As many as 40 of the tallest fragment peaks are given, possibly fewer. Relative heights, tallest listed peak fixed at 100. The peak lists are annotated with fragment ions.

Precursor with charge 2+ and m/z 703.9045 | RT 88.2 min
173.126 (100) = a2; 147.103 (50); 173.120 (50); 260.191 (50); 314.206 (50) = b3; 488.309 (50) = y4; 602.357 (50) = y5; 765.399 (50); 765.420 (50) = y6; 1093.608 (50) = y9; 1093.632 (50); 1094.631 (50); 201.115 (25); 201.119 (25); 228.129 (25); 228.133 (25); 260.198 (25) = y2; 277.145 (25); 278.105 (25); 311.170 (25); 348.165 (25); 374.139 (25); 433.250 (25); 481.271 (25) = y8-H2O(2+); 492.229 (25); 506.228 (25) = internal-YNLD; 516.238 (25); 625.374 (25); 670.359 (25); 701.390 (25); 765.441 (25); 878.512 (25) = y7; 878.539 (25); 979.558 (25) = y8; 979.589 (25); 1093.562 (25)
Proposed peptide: SLLNTLYNLDIK [99%]
Mods: none
Formula: C64H107N15O20
Theoretical neutral mass: 1405.7817 Da
Mass error: +9.1 ppm
Matched intensity: 38%
Bonds covered: 7 of 11
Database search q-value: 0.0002
Measured neutral mass: 1405.794 Da

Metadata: This one is from Chlamydomonas reinhardtii. Peptides were produced with trypsin as the protease. MS used: TripleTOF 5600.